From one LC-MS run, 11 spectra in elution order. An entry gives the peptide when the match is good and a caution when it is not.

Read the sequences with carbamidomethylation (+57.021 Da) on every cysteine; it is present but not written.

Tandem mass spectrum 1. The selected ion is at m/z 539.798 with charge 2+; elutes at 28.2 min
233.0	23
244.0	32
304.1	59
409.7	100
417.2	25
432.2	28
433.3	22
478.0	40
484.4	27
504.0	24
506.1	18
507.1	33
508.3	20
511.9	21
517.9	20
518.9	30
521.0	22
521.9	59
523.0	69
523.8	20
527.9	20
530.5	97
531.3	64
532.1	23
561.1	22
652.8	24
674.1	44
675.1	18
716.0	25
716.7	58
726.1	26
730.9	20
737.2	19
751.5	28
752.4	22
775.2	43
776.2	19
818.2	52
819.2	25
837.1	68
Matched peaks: y2 (304.1); y4 (561.1); y5 (674.1); y7 (818.2); y7++ (409.7); b5 (517.9); b7 (775.2); a2 (233.0); precursor-H2O++ (530.5); y5 M+1 (675.1); b7 M+1 (776.2); y7 M+1 (819.2)
Proposed peptide: FLSGLKEER, probability 80%
Neutral mass: 1077.581 Da

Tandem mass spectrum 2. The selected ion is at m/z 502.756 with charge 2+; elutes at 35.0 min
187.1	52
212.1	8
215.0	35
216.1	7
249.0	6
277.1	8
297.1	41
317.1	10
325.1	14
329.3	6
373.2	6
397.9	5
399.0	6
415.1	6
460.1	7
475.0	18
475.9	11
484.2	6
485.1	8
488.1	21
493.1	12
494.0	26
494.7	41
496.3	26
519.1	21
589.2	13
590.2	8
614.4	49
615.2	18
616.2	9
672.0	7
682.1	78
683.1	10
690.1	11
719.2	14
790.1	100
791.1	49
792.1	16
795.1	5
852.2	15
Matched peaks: y4 (475.0); y6 (719.2); y7 (790.1); b2 (215.0); b4 (415.1); a2 (187.1); precursor-NH3++ (494.7); y7 M+1 (791.1)
Proposed peptide: TLAEDAAWK, probability 65%
Neutral mass: 1003.497 Da

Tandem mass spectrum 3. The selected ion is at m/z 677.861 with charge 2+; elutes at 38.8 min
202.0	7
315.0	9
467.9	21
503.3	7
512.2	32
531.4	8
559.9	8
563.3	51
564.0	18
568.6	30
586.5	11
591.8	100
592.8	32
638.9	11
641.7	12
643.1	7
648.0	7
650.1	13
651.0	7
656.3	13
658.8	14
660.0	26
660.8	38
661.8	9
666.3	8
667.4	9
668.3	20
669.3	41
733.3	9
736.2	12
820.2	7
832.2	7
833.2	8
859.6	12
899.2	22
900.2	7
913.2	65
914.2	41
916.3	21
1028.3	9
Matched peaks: no assignments
Proposed peptide: unknown
Neutral mass: 1353.707 Da

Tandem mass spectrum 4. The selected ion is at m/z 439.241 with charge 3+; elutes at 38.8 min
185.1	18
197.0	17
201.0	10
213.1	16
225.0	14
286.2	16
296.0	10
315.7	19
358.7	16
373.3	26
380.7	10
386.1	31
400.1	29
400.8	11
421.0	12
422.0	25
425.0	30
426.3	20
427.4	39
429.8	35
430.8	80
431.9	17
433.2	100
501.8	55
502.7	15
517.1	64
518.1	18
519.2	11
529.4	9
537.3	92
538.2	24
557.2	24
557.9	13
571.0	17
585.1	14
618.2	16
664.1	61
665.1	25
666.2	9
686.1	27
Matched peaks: no assignments
Proposed peptide: no peptide assigned
Neutral mass: 1314.701 Da

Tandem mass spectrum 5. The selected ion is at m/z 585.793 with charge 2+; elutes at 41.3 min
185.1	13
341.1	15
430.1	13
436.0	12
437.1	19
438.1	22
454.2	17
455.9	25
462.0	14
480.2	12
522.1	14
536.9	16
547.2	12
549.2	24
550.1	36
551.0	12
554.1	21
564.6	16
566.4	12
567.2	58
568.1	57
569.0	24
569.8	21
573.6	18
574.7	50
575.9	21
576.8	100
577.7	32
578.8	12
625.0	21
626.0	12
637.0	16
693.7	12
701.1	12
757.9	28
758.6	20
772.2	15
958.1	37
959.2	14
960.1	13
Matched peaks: y4 (462.0); y5 (625.0); y6 (772.2); y8 (958.1); a2 (185.1); precursor-H2O++ (576.8); y8 M+1 (959.2)
Proposed peptide: LVDAFYGTER, probability 55%
Neutral mass: 1169.571 Da

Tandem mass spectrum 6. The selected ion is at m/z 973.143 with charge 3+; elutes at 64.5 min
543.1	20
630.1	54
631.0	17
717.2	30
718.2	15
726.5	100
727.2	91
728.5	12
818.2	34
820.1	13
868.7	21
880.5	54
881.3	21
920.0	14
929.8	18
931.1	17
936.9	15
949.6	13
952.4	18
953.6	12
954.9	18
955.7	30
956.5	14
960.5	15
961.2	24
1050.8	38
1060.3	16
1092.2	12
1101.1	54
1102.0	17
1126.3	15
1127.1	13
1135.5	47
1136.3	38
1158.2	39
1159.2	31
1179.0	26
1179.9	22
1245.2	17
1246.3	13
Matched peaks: no assignments
Proposed peptide: unassigned
Neutral mass: 2916.407 Da

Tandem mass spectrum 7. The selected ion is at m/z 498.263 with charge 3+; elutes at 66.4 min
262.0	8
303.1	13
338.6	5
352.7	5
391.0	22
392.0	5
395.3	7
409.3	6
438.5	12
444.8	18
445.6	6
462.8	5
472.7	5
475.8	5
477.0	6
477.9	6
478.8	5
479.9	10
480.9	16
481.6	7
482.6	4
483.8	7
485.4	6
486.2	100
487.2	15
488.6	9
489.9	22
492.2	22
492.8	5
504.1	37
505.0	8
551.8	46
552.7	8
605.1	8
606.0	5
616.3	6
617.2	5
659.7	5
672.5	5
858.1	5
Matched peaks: y2 (262.0); y7++ (303.1); y8++ (352.7); b7++ (395.3); b13++ (616.3); b14++ (659.7); y10++ or b8++ (444.8); b5 or y7 (605.1); precursor-H2O+++ (492.2)
Proposed peptide: INDVYIAVGSAAGSR, probability 25%
Neutral mass: 1491.767 Da

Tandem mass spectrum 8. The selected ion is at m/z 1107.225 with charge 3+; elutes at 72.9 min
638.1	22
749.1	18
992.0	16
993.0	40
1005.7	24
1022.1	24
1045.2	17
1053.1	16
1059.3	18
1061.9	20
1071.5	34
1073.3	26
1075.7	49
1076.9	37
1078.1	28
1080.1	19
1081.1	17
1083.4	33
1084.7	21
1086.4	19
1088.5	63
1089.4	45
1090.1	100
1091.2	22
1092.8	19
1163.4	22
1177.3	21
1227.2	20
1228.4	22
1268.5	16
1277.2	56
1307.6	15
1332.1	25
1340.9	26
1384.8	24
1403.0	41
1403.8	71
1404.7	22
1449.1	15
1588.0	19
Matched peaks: no assignments
Proposed peptide: unknown
Neutral mass: 3318.653 Da

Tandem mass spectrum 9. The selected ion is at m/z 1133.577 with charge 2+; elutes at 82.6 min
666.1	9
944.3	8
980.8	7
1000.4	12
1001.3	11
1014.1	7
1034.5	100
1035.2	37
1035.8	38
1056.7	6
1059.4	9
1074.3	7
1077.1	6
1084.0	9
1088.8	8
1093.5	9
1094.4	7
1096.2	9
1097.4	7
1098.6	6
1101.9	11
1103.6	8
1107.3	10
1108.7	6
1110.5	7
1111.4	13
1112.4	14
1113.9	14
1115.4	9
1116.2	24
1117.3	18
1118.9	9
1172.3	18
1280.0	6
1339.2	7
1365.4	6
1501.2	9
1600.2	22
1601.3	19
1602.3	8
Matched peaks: no assignments
Proposed peptide: not identified
Neutral mass: 2265.139 Da

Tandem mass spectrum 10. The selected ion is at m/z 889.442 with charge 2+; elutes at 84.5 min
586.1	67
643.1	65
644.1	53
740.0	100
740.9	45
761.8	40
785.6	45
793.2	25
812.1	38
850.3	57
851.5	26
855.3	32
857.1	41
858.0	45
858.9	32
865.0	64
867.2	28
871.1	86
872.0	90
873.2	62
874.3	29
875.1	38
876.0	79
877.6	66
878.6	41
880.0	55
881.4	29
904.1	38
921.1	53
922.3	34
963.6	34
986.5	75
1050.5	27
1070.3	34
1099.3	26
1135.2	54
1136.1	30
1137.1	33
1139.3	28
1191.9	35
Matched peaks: no assignments
Proposed peptide: none found
Neutral mass: 1776.869 Da

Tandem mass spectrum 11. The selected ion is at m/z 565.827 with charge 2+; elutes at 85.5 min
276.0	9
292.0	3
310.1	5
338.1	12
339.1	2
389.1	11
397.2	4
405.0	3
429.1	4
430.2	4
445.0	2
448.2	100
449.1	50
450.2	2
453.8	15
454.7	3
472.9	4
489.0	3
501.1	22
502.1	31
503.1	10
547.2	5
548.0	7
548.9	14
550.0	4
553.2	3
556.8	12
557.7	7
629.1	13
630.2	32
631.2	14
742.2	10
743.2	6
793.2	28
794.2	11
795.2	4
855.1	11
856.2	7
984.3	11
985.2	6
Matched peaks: y5 (630.2); y6 (793.2); y6++ (397.2); y7++ (453.8); b3 (338.1); b6 (743.2); b8 (984.3); a3 (310.1); b4 or y4 (501.1); precursor-H2O++ (556.8); y5 M+1 (631.2); y6 M+1 (794.2); b8 M+1 (985.2)
Proposed peptide: [Gln->pyro-Glu]-QLIYELLQK, probability 85%
Monoisotopic mass: 1129.6383 Da; Neutral mass: 1129.639 Da; Residues the ladder does not order: Q1-L2, E5-L6, L7-Q8

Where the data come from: Protease used: trypsin. Dissociation method: CID. Fragment m/z values are accurate only to about 0.5.